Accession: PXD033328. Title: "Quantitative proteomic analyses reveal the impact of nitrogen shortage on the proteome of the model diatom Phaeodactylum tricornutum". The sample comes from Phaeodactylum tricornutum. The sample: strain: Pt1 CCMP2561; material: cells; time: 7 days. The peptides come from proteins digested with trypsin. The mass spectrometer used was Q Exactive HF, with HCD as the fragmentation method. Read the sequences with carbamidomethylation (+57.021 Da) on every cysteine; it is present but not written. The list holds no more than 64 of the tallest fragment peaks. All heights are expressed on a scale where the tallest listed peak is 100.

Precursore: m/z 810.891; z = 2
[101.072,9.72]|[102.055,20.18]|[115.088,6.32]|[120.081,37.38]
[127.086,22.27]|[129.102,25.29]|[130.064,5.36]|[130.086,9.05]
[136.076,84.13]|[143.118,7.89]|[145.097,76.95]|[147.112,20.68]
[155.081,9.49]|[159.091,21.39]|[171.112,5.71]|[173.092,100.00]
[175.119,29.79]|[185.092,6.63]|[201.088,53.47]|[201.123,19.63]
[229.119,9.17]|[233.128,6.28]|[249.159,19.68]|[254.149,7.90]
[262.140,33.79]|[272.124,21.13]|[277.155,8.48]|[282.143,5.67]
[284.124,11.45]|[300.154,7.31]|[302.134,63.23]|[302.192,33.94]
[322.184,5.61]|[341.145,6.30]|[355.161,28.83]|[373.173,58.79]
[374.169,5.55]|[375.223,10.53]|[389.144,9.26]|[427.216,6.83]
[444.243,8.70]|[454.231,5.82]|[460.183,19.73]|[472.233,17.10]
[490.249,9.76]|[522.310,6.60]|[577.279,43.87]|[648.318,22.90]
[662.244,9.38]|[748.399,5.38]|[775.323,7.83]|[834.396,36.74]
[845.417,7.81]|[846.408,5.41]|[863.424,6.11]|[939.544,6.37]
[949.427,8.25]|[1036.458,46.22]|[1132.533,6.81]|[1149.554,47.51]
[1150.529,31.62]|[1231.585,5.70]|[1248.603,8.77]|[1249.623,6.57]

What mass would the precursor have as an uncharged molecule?
1619.767 Da = 2 × (m/z − 1.00728).

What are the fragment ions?
y1 +K (147.112), y2 +D (262.140), y3 +I (375.223), y4 +D (490.249), y5 +S (577.279), y6 +A (648.318), y7 +W (834.396), y8 +D (949.427), y9 +S (1036.458), y10 +L (1149.554), y11 +V (1248.603), b2 +TA (173.092), b3 +E (302.134), b4 +A (373.173), b5 +V (472.233), y1-H2O (129.102), y1-NH3 (130.086), y11-NH3 (1231.585), b2-H2O (155.081), b3-H2O (284.124), b4-H2O (355.161), b5-H2O (454.231), a2 (145.097), a5 (444.243), int(AV-CO) (143.118), int(AV) (171.112), int(AE) (201.088), int(LS) (201.123), int(DI) (229.119), int(AEA) (272.124), int(EAV-H2O) (282.143), int(EAV) (300.154), int(SDW) (389.144), int(SDWA) (460.183), imm(E) (102.055), imm(W) (159.091)

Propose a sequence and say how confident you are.
TAEAVLSDWASDIDK
Certainty: very strong, 99%

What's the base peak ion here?
The peak at m/z 173.092 is b2: the first 2 residues (TA), charge 1+.

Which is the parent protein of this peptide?
Regulatory proteasome non-atpase subunit 5 (RPN5, B7FQA9), residues 423 to 437.

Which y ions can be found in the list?
y1, y2, y3, y4, y5, y6, y7, y8, y9, y10 and y11.

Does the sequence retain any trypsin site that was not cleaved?
Count: 0.